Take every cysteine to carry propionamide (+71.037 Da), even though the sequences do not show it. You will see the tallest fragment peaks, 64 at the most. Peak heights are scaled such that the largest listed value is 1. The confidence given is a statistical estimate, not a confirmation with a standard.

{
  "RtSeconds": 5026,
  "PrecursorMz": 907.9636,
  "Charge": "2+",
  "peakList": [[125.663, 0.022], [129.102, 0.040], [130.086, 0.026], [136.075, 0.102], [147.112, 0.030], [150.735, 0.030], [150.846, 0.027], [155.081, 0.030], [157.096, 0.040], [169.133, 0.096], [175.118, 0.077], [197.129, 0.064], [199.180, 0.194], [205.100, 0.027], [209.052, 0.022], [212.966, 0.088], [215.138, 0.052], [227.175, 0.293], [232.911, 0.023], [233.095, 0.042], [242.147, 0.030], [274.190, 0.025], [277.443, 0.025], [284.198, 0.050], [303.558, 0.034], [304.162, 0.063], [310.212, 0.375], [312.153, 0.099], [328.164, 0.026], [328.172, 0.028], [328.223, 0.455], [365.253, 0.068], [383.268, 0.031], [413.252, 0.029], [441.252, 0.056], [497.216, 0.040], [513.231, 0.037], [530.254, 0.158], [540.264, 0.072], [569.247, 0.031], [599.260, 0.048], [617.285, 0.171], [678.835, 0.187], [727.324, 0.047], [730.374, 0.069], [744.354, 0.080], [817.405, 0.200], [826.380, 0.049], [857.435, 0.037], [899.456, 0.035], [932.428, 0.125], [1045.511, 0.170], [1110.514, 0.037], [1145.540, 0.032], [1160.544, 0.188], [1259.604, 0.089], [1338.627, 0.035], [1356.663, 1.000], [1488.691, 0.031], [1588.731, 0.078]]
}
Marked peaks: 175.12 [y1] | 304.16 [y2] | 530.25 [y4] | 617.29 [y5] | 730.37 [y6] | 817.41 [y7] | 932.43 [y8] | 1045.51 [y9] | 1160.54 [y10] | 1259.60 [y11] | 1356.66 [y12] | 678.84 [y12++] | 744.35 [y13++] | 1588.73 [y14] | 227.18 [b2] | 328.22 [b3] | 513.23 [y4-NH3] | 310.21 [b3-H2O] | 441.25 [b4-H2O] | 199.18 [a2] | 899.46 [precursor-NH3++] | 169.13 [internal PV-CO] | 197.13 [internal PV] | 205.10 [internal TM-CO] | 215.14 [internal LT] | 233.10 [internal TM] | 312.15 [internal PVD] | 540.26 [internal PVDLD]
First choice: ILTMPVDLDSLSPEER
Match confidence: near certain, 99%
Molecular formula: C78H131N19O28S | Calculated mass: 1813.9132 Da | Share of listed intensity explained: 79% | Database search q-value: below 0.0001 | Protein: Large ribosomal subunit protein mL55 (MRPL55, P0C2B8) | Position in protein: 75-90 | Protein's organism: Bos taurus | Precursor neutral mass: 1813.913 Da | Order taken from the database: P13-E14

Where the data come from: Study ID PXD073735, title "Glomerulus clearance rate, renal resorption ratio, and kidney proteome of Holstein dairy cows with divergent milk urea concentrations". This sample is of Bos taurus origin. Sample details: strain: German Holstein; material: kidney cortex and medulla; medium: total mixed ration, 15% crude protein. Enzyme used for proteolysis: trypsin. Instrument = Q Exactive HF.